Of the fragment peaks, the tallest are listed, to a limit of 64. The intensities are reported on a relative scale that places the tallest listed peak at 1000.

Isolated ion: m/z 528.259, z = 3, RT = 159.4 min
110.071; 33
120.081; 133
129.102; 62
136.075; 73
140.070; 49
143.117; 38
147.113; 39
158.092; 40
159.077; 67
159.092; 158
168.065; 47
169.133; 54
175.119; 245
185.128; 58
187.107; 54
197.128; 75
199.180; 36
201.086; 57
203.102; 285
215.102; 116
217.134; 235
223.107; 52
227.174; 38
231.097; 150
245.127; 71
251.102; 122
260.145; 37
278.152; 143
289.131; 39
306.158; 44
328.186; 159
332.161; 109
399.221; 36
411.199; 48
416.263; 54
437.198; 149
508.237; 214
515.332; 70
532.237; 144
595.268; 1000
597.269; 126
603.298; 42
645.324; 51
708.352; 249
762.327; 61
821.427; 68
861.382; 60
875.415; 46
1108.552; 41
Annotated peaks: y5 (595.268), a2 (203.102), y6 (708.352), y1 (175.119), int. PF-CO (217.134), y4 (508.237), b2 (231.097), y3 (437.198), int. PFSAE (532.237), F immonium (120.081), int. PFS (332.161), int. PF (245.127), y7 (821.427), int. SA (159.077), b7 (762.327), int. AE (201.086), int. PFSAEL (645.324), b8 (875.415), y2 (306.158), y10 (1108.552), y1-NH3 (158.092), y2-NH3 (289.131), int. LL (227.174), int. LL-CO (199.180)
Candidate peptides:
1. TEPFSAELLSAMMR (prob. 99%)
PTMs: none
Chemical formula: C68H111N17O22S2
Calculated mass: 1581.7531 Da
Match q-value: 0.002
Species: Mus musculus
Stretches of unproven order: T1-E2, P3-F4, S5-E7

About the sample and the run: Sample origin: Mus musculus. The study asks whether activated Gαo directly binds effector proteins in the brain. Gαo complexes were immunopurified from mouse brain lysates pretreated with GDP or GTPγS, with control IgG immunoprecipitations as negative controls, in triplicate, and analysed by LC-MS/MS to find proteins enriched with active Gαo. The sample: material: whole brain lysate immunoprecipitate; treatment: anti-Gαo IP, GTPγS; dose: 100 µM nucleotide; extract: gel plug in-gel tryptic digest. The protein sample was treated with trypsin for digestion. Mass spectrometer used: Q Exactive Plus.